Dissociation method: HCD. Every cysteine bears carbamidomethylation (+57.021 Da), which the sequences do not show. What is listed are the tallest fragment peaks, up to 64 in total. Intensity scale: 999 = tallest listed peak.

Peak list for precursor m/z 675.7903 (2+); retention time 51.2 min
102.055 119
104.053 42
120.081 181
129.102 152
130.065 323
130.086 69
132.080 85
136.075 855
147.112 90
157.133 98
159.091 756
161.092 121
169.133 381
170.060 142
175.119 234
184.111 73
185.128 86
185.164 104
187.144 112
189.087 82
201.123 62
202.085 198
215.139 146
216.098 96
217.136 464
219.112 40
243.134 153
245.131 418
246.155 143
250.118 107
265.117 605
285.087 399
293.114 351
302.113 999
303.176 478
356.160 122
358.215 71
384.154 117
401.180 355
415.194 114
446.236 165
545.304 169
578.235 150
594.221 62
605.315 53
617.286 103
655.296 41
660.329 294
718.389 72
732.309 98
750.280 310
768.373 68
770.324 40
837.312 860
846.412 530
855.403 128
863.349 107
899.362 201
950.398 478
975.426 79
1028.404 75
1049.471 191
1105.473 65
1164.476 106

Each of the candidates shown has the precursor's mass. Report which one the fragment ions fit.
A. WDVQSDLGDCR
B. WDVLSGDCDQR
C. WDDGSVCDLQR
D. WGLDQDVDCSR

The answer is B.

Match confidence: firm, 99%
Peaks accounted for:
- 159.091: Imm-W
- 175.119: y_1
- 302.113: b_2
- 303.176: y_2
- 401.180: b_3
- 578.235: y_4
- 750.280: y_6
- 837.312: y_7
- 950.398: y_8
- 1049.471: y_9